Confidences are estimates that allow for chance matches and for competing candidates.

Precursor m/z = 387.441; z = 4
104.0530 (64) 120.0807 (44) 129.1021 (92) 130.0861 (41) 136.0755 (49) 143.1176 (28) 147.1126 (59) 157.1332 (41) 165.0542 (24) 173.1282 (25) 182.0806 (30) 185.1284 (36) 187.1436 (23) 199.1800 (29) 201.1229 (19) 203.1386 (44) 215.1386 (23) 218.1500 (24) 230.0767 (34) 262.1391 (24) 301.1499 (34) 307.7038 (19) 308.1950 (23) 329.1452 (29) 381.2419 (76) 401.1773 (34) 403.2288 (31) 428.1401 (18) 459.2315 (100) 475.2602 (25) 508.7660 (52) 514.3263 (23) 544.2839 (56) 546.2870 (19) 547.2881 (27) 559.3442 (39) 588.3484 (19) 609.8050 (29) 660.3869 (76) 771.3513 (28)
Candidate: N(deam)GGVMAVGARHSFDK, 95%
Modified residues: deamidation on N1; Monoisotopic mass: 1545.7358 Da; Backbone bonds with an ion: 7 of 14; Protein match: Translational activator of cytochrome c oxidase 1 (TACO1, Q9BSH4); Taxon: Homo sapiens; Neutral mass: 1545.735 Da
Fragment matches: 459.2315: y(8)++ | 129.1021: y(1)-H2O | 104.0530: M immonium | 147.1126: y(1) | 544.2839: y(10)++ | 508.7660: y(9)++ | 120.0807: F immonium | 130.0861: y(1)-NH3 | 301.1499: a(4) | 230.0767: b(3) | 329.1452: b(4) | 609.8050: y(11)++ | 262.1391: y(2)

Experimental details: The sample under study is from Homo sapiens. Recorded for this sample: material: brain; extract: sarkosyl-insoluble fraction; method: label-free LC-MS/MS, Q Exactive Plus. The digesting enzyme was trypsin. The technique used to fragment the peptides was HCD.